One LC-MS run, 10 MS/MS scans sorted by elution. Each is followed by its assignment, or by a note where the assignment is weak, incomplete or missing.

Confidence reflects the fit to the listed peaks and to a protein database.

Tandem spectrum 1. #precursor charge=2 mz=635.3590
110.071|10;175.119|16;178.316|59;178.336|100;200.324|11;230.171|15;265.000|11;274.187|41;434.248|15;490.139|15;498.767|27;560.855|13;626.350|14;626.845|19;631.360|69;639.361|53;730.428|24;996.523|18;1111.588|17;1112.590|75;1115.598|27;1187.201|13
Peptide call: [TMT6plex]-KASDVHEVR
Posterior probability: 75%
Next best: nothing close
Peak annotations:
110.071|10 imm(H);175.119|16 y1;178.316|59 ?;178.336|100 ?;200.324|11 ?;230.171|15 tag ion;265.000|11 ?;274.187|41 y2;434.248|15 b6²⁺;490.139|15 ?;498.767|27 b7²⁺;560.855|13 ?;626.350|14 prec-H2O²⁺;626.845|19 prec-NH3²⁺;631.360|69 b4;639.361|53 y5;730.428|24 b5;996.523|18 b7;1111.588|17 ?;1112.590|75 ?;1115.598|27 ?;1187.201|13 ?

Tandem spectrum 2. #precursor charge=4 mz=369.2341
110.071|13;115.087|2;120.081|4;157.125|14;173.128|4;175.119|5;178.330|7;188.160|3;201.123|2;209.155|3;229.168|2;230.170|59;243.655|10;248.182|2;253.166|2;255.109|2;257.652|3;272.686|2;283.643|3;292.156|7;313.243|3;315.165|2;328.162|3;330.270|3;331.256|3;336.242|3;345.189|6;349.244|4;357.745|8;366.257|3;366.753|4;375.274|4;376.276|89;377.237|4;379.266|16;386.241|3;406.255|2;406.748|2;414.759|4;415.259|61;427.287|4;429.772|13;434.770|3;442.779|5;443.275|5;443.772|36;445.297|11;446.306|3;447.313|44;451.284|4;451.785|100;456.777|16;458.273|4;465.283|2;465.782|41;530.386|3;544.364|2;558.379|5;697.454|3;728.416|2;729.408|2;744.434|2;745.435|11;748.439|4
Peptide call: [TMT6plex]-KSIRDTPAK[TMT6plex]
Posterior probability: 60%
Next best: K[TMT6plex]SIRDTPAK[TMT6plex] (confidence 35%)
Too few site-determining ions to place the modification firmly.
Peak annotations, taking the likeliest candidate:
110.071|13 ?;115.087|2 ?;120.081|4 ?;157.125|14 ?;173.128|4 internal SI-CO;175.119|5 ?;178.330|7 ?;188.160|3 ?;201.123|2 internal SI;209.155|3 ?;229.168|2 ?;230.170|59 tag ion;243.655|10 ?;248.182|2 ?;253.166|2 ?;255.109|2 ?;257.652|3 ?;272.686|2 y3²⁺;283.643|3 ?;292.156|7 ?;313.243|3 ?;315.165|2 ?;328.162|3 ?;330.270|3 a1;331.256|3 ?;336.242|3 ?;345.189|6 ?;349.244|4 ?;357.745|8 b4²⁺;366.257|3 ?;366.753|4 ?;375.274|4 ?;376.276|89 y1;377.237|4 ?;379.266|16 ?;386.241|3 ?;406.255|2 b5-H2O²⁺;406.748|2 b5-NH3²⁺;414.759|4 ?;415.259|61 b5²⁺;427.287|4 b2-H2O;429.772|13 ?;434.770|3 ?;442.779|5 ?;443.275|5 ?;443.772|36 ?;445.297|11 b2;446.306|3 ?;447.313|44 y2;451.284|4 ?;451.785|100 ?;456.777|16 b6-H2O²⁺;458.273|4 ?;465.283|2 ?;465.782|41 b6²⁺;530.386|3 a3;544.364|2 y3;558.379|5 b3;697.454|3 b4-NH3;728.416|2 ?;729.408|2 ?;744.434|2 ?;745.435|11 ?;748.439|4 ?

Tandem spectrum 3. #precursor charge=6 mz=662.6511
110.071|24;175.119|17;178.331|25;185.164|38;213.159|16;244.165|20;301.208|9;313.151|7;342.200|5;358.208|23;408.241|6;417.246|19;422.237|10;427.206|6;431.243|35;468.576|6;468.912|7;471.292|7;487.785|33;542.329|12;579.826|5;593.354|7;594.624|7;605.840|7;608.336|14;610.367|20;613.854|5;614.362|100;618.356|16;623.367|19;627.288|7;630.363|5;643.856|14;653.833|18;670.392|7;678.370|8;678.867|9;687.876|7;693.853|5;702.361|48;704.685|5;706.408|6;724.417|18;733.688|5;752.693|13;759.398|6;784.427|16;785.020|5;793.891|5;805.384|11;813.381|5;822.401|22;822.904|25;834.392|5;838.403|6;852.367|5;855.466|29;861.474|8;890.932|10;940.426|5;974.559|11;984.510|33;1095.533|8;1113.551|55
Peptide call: [TMT6plex]-APPQTHLPSGASSGTGSASATHGGGS[Phospho]PPGTRGPGASVHDR
Posterior probability: 85%
Next best: nothing close
Molecular formula: C158[13C]4H258N54[15N]O60P
Peak annotations:
110.071|24 imm(H);175.119|17 y1;178.331|25 ?;185.164|38 ?;213.159|16 ?;244.165|20 ?;301.208|9 b1;313.151|7 internal PSGA;342.200|5 ?;358.208|23 ?;408.241|6 ?;417.246|19 ?;422.237|10 b6-H2O²⁺;427.206|6 y3;431.243|35 b6²⁺;468.576|6 y14³⁺;468.912|7 y14³⁺ M+1;471.292|7 ?;487.785|33 b7²⁺;542.329|12 ?;579.826|5 b9²⁺;593.354|7 ?;594.624|7 ?;605.840|7 ?;608.336|14 b10²⁺;610.367|20 ?;613.854|5 ?;614.362|100 ?;618.356|16 ?;623.367|19 b4;627.288|7 ?;630.363|5 ?;643.856|14 b11²⁺;653.833|18 y13²⁺;670.392|7 ?;678.370|8 b12-H2O²⁺;678.867|9 b12-NH3²⁺;687.876|7 ?;693.853|5 y14-NH3²⁺;702.361|48 y14²⁺;704.685|5 ?;706.408|6 b5-H2O;724.417|18 b5;733.688|5 ?;752.693|13 ?;759.398|6 b14²⁺;784.427|16 ?;785.020|5 y25³⁺;793.891|5 y17-H3PO4²⁺;805.384|11 ?;813.381|5 ?;822.401|22 y18-H3PO4²⁺;822.904|25 y18-H3PO4²⁺ M+1;834.392|5 ?;838.403|6 ?;852.367|5 ?;855.466|29 ?;861.474|8 b6;890.932|10 y19-H3PO4²⁺;940.426|5 b29³⁺;974.559|11 b7;984.510|33 ?;1095.533|8 ?;1113.551|55 ?

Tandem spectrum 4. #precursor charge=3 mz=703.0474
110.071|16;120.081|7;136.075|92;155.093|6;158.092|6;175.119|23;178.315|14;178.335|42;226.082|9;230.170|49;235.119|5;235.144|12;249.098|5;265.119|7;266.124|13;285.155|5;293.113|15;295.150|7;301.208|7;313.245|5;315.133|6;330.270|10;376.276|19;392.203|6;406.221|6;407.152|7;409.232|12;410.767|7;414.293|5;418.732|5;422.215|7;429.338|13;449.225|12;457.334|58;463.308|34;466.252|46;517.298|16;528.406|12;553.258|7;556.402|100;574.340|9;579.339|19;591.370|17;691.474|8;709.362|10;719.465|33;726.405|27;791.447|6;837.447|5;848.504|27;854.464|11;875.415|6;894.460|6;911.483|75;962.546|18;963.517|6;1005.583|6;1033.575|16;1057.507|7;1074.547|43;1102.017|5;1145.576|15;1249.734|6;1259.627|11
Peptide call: K[TMT6plex]VVYENAYGQFIGPHR
Posterior probability: 90%
Next best: [TMT6plex]-KVVYENAYGQFIGPHR (confidence 10%)
Too few site-determining ions to place the modification firmly.
Molecular formula: C95[13C]4H148N25[15N]O25
Peak annotations, taking the likeliest candidate:
110.071|16 imm(H);120.081|7 imm(F);136.075|92 imm(Y);155.093|6 ?;158.092|6 y1-NH3;175.119|23 y1;178.315|14 ?;178.335|42 ?;226.082|9 ?;230.170|49 tag ion;235.119|5 internal PH;235.144|12 ?;249.098|5 ?;265.119|7 internal YE-CO;266.124|13 ?;285.155|5 ?;293.113|15 internal YE;295.150|7 y2-NH3;301.208|7 ?;313.245|5 ?;315.133|6 ?;330.270|10 a1;376.276|19 ?;392.203|6 y3-NH3;406.221|6 ?;407.152|7 ?;409.232|12 y3;410.767|7 ?;414.293|5 ?;418.732|5 ?;422.215|7 ?;429.338|13 a2;449.225|12 y4-NH3;457.334|58 b2;463.308|34 ?;466.252|46 y4;517.298|16 b7²⁺;528.406|12 a3;553.258|7 ?;556.402|100 b3;574.340|9 ?;579.339|19 y5;591.370|17 ?;691.474|8 a4;709.362|10 ?;719.465|33 b4;726.405|27 y6;791.447|6 ?;837.447|5 ?;848.504|27 b5;854.464|11 y7;875.415|6 ?;894.460|6 y8-NH3;911.483|75 y8;962.546|18 b6;963.517|6 ?;1005.583|6 ?;1033.575|16 ?;1057.507|7 ?;1074.547|43 y9;1102.017|5 ?;1145.576|15 y10;1249.734|6 ?;1259.627|11 y11

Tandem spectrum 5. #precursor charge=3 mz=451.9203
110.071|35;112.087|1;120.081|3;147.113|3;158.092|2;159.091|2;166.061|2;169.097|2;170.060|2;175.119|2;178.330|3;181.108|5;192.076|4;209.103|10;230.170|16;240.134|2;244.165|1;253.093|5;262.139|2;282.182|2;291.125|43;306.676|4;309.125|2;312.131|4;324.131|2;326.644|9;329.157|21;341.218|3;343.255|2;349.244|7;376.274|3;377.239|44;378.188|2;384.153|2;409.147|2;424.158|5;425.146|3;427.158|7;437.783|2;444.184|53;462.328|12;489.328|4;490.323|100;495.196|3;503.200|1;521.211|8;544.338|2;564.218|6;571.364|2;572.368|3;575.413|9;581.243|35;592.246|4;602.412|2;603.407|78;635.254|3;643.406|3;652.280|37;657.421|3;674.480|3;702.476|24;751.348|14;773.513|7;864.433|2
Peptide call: [TMT6plex]-FLIVAHDD[Dehydrated]GR
Posterior probability: 90%
Next best: nothing close
Molecular formula: C59[13C]4H97N16[15N]O16
Peak annotations:
110.071|35 imm(H);112.087|1 imm(R-NH3);120.081|3 imm(F);147.113|3 ?;158.092|2 y1-NH3;159.091|2 ?;166.061|2 ?;169.097|2 ?;170.060|2 ?;175.119|2 y1;178.330|3 ?;181.108|5 internal AH-CO;192.076|4 ?;209.103|10 internal AH;230.170|16 tag ion;240.134|2 ?;244.165|1 ?;253.093|5 internal HD;262.139|2 ?;282.182|2 ?;291.125|43 y5²⁺;306.676|4 ?;309.125|2 ?;312.131|4 y3-NH3;324.131|2 internal AHD;326.644|9 y6²⁺;329.157|21 y3;341.218|3 ?;343.255|2 ?;349.244|7 a1;376.274|3 ?;377.239|44 b1;378.188|2 ?;384.153|2 ?;409.147|2 ?;424.158|5 ?;425.146|3 ?;427.158|7 y4-NH3;437.783|2 ?;444.184|53 y4;462.328|12 a2;489.328|4 ?;490.323|100 b2;495.196|3 ?;503.200|1 ?;521.211|8 ?;544.338|2 ?;564.218|6 y5-NH3;571.364|2 ?;572.368|3 ?;575.413|9 a3;581.243|35 y5;592.246|4 ?;602.412|2 ?;603.407|78 b3;635.254|3 y6-NH3;643.406|3 ?;652.280|37 y6;657.421|3 ?;674.480|3 a4;702.476|24 b4;751.348|14 y7;773.513|7 b5;864.433|2 y8

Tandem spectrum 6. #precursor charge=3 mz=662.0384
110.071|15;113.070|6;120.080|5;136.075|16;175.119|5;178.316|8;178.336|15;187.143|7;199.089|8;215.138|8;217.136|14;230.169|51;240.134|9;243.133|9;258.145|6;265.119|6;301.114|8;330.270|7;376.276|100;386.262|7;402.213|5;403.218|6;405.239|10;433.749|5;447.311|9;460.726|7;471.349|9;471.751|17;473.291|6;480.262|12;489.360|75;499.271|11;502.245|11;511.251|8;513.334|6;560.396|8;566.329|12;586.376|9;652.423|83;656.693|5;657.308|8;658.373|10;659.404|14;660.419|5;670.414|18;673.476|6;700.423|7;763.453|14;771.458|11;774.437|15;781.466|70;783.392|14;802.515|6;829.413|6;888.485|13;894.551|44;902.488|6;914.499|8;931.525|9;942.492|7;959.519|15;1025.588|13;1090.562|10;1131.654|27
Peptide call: GMLK[TMT6plex]DNAMLEYLK[TMT6plex]
Posterior probability: 99%
Next best: nothing close
Molecular formula: C83[13C]8H152N18[15N]2O24S2
Peak annotations:
110.071|15 ?;113.070|6 ?;120.080|5 ?;136.075|16 imm(Y);175.119|5 ?;178.316|8 ?;178.336|15 ?;187.143|7 ?;199.089|8 ?;215.138|8 internal LE-CO;217.136|14 ?;230.169|51 tag ion;240.134|9 ?;243.133|9 internal LE;258.145|6 ?;265.119|6 ?;301.114|8 internal DNA;330.270|7 ?;376.276|100 y1;386.262|7 ?;402.213|5 ?;403.218|6 ?;405.239|10 ?;433.749|5 ?;447.311|9 ?;460.726|7 ?;471.349|9 y2-H2O;471.751|17 b7-NH3²⁺;473.291|6 internal K[TMT6plex]D;480.262|12 b7²⁺;489.360|75 y2;499.271|11 ?;502.245|11 ?;511.251|8 ?;513.334|6 ?;560.396|8 ?;566.329|12 ?;586.376|9 internal LK[TMT6plex]D;652.423|83 y3;656.693|5 ?;657.308|8 ?;658.373|10 internal K[TMT6plex]DNA;659.404|14 ?;660.419|5 ?;670.414|18 ?;673.476|6 ?;700.423|7 internal LK[TMT6plex]DN;763.453|14 y4-H2O;771.458|11 ?;774.437|15 b5;781.466|70 y4;783.392|14 ?;802.515|6 ?;829.413|6 ?;888.485|13 b6;894.551|44 y5;902.488|6 ?;914.499|8 ?;931.525|9 a7;942.492|7 b7-NH3;959.519|15 b7;1025.588|13 y6;1090.562|10 b8;1131.654|27 ?

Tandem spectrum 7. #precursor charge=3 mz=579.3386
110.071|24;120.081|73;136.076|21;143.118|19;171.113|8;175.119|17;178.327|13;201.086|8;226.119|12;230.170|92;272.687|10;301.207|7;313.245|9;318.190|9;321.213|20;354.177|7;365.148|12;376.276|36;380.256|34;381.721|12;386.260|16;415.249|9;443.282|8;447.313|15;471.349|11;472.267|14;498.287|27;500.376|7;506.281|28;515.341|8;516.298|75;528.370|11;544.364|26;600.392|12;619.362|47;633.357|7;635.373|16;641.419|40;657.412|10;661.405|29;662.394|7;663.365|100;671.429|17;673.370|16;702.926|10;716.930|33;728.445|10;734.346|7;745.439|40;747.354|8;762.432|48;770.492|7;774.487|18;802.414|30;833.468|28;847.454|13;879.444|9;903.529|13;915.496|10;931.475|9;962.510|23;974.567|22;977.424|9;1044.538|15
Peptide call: [TMT6plex]-ANTFVAELK[TMT6plex]GLD
Posterior probability: 99%
Next best: nothing close
Molecular formula: C73[13C]8H132N16[15N]2O23
Peak annotations:
110.071|24 ?;120.081|73 imm(F);136.076|21 ?;143.118|19 ?;171.113|8 ?;175.119|17 ?;178.327|13 ?;201.086|8 ?;226.119|12 ?;230.170|92 tag ion;272.687|10 ?;301.207|7 b1;313.245|9 ?;318.190|9 ?;321.213|20 ?;354.177|7 ?;365.148|12 ?;376.276|36 ?;380.256|34 ?;381.721|12 ?;386.260|16 ?;415.249|9 b2;443.282|8 ?;447.313|15 ?;471.349|11 ?;472.267|14 ?;498.287|27 b3-H2O;500.376|7 ?;506.281|28 ?;515.341|8 ?;516.298|75 b3;528.370|11 internal LK[TMT6plex]G;544.364|26 ?;600.392|12 internal ELK[TMT6plex];619.362|47 ?;633.357|7 ?;635.373|16 a4;641.419|40 ?;657.412|10 internal ELK[TMT6plex]G;661.405|29 y4;662.394|7 ?;663.365|100 b4;671.429|17 internal AELK[TMT6plex];673.370|16 ?;702.926|10 ?;716.930|33 b9²⁺;728.445|10 ?;734.346|7 ?;745.439|40 b10²⁺;747.354|8 ?;762.432|48 b5;770.492|7 ?;774.487|18 y5;802.414|30 ?;833.468|28 b6;847.454|13 ?;879.444|9 ?;903.529|13 y6;915.496|10 ?;931.475|9 ?;962.510|23 b7;974.567|22 y7;977.424|9 ?;1044.538|15 ?

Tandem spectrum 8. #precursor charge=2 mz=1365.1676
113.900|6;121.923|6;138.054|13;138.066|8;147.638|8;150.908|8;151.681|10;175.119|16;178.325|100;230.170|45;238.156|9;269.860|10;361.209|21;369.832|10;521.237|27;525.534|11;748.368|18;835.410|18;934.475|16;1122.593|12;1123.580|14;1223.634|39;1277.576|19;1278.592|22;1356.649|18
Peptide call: [TMT6plex]-MC[Carbamidomethyl]INSVGNGDIDTPFEVSQFLR with an M+1 precursor
Posterior probability: 90%
Next best: nothing close
Molecular formula: C115[13C]4H187N30[15N]O38S2
Peak annotations:
113.900|6 ?;121.923|6 ?;138.054|13 ?;138.066|8 ?;147.638|8 ?;150.908|8 ?;151.681|10 ?;175.119|16 y1;178.325|100 ?;230.170|45 tag ion;238.156|9 ?;269.860|10 ?;361.209|21 b1;369.832|10 ?;521.237|27 b2;525.534|11 ?;748.368|18 b4;835.410|18 b5;934.475|16 b6;1122.593|12 y9;1123.580|14 ?;1223.634|39 y10;1277.576|19 b10;1278.592|22 ?;1356.649|18 ?

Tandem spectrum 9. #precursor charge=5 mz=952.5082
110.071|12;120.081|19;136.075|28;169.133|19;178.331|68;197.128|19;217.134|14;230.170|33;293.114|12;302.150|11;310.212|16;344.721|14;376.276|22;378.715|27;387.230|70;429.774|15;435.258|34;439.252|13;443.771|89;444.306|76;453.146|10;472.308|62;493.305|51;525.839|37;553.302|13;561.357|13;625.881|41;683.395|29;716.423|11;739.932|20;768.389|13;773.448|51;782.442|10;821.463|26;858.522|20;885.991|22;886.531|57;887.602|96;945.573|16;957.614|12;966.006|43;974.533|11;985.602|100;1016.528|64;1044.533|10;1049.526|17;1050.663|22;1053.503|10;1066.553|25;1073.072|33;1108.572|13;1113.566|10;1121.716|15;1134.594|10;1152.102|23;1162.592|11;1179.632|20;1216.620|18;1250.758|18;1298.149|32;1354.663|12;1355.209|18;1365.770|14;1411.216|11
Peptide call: K[TMT6plex]NPFGLVPVLENSQGQLIYESAITC[Carbamidomethyl]EYLDEAYPGK[TMT6plex]K[TMT6plex]
Posterior probability: 99%
Next best: nothing close
Molecular formula: C208[13C]12H344N47[15N]3O64S
Peak annotations:
110.071|12 ?;120.081|19 imm(F);136.075|28 imm(Y);169.133|19 internal VP-CO;178.331|68 ?;197.128|19 internal VP;217.134|14 ?;230.170|33 tag ion;293.114|12 internal YE;302.150|11 internal PFG;310.212|16 internal LVP;344.721|14 ?;376.276|22 y1;378.715|27 b5-NH3²⁺;387.230|70 b5²⁺;429.774|15 ?;435.258|34 b6-NH3²⁺;439.252|13 internal PVLE;443.771|89 b6²⁺;444.306|76 y4²⁺;453.146|10 internal C[Carbamidomethyl]EY;472.308|62 b2;493.305|51 b7²⁺;525.839|37 y5²⁺;553.302|13 internal PVLEN;561.357|13 y6²⁺;625.881|41 y7²⁺;683.395|29 y8²⁺;716.423|11 b4;739.932|20 y9²⁺;768.389|13 ?;773.448|51 b5;782.442|10 ?;821.463|26 y10²⁺;858.522|20 ?;885.991|22 y11²⁺;886.531|57 b6;887.602|96 y4;945.573|16 ?;957.614|12 a7;966.006|43 y12²⁺;974.533|11 ?;985.602|100 b7;1016.528|64 y13²⁺;1044.533|10 ?;1049.526|17 ?;1050.663|22 y5;1053.503|10 ?;1066.553|25 ?;1073.072|33 y14²⁺;1108.572|13 y15²⁺;1113.566|10 ?;1121.716|15 y6;1134.594|10 ?;1152.102|23 y16²⁺;1162.592|11 ?;1179.632|20 ?;1216.620|18 y17²⁺;1250.758|18 y7;1298.149|32 y18²⁺;1354.663|12 ?;1355.209|18 ?;1365.770|14 y8;1411.216|11 y20²⁺

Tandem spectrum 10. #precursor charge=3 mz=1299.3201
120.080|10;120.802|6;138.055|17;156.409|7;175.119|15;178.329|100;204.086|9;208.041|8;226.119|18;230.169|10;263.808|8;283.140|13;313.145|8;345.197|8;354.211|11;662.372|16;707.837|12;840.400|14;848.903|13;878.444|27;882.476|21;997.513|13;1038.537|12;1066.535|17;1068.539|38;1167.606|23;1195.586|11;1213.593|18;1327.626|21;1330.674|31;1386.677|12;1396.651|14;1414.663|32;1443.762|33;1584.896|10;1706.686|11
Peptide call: [TMT6plex]-DGIFSESTFNSPQGVAIMNNIIYVADTENHLIR with an M+1 precursor
Posterior probability: 75%
Next best: [TMT6plex]-DGIFSESTFNSPQGVAIMN[Deamidated]NIIYVADTENHLIR (confidence 10%); [TMT6plex]-DGIFSESTFNSPQGVAIMNN[Deamidated]IIYVADTENHLIR (confidence 5%)
Deamidation and a 13C precursor both add about 1 Da.
Peak annotations, taking the likeliest candidate:
120.080|10 imm(F);120.802|6 ?;138.055|17 ?;156.409|7 ?;175.119|15 y1;178.329|100 ?;204.086|9 ?;208.041|8 ?;226.119|18 internal PQ;230.169|10 tag ion;263.808|8 ?;283.140|13 internal PQG;313.145|8 ?;345.197|8 b1;354.211|11 ?;662.372|16 b4;707.837|12 ?;840.400|14 ?;848.903|13 ?;878.444|27 b6;882.476|21 y7;997.513|13 y8;1038.537|12 ?;1066.535|17 b8;1068.539|38 y9;1167.606|23 y10;1195.586|11 b9-H2O;1213.593|18 b9;1327.626|21 b10;1330.674|31 y11;1386.677|12 a11;1396.651|14 b11-H2O;1414.663|32 b11;1443.762|33 y12;1584.896|10 ?;1706.686|11 ?

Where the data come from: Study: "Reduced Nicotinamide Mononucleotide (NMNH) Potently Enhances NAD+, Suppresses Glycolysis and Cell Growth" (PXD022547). The sample is from Homo sapiens. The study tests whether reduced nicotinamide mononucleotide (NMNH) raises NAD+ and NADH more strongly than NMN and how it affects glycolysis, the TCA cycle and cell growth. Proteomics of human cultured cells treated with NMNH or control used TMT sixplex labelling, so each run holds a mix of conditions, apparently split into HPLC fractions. Peptides were produced with trypsin as the protease. Setup: Orbitrap Fusion Lumos, HCD.